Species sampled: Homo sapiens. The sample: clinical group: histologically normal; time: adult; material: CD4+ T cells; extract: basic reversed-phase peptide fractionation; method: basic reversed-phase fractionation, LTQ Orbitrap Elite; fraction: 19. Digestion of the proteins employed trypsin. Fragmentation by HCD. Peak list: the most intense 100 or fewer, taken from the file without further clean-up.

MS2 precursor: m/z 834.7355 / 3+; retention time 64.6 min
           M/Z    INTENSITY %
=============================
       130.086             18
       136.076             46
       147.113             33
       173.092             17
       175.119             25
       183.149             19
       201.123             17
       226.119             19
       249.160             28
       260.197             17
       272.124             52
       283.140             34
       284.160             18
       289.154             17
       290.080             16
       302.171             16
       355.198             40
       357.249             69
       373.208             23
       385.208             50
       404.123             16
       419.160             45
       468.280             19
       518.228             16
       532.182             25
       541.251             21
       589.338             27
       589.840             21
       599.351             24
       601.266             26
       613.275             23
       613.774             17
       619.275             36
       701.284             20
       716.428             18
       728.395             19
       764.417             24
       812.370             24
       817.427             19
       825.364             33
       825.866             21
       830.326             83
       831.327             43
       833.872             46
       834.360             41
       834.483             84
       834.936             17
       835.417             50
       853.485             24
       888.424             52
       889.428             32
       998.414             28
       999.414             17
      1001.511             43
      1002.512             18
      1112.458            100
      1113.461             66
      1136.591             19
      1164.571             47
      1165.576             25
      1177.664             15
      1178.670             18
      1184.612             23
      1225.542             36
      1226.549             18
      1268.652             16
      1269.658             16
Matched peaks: 147.113: y1 | 260.197: y2 | 357.249: y3 | 599.351: y5 | 728.395: y6 | 888.424: y7 | 1001.511: y8 | 1164.571: y9 | 541.251: b4 | 701.284: b5 | 830.326: b6 | 998.414: b8 | 1112.458: b9 | 1225.542: b10 | 613.275: b10²⁺ | 130.086: y1-NH3 | 468.280: y4-NH3 | 226.119: int. QP | 283.140: int. PAN | 290.080: int. C(+57.02)E | 404.123: int. C(+57.02)EN | 532.182: int. C(+57.02)ENQ | 136.076: imm(Y) | 613.774: b10²⁺ isotope | 831.327: b6 isotope | 889.428: y7 isotope | 999.414: b8 isotope | 1002.512: y8 isotope | 1113.461: b9 isotope | 1165.576: y9 isotope | 1226.549: b10 isotope
Likeliest peptide: (+43.01)-NVFHC(+57.02)EPANILYIC(+57.02)ENQPLK - 0.99
Modifications: carbamylation on the N-terminus, carbamidomethylation on C5 and carbamidomethylation on C14 | Error: +0.6 ppm | Matched intensity: 51% | Backbone bonds with an ion: 14 of 19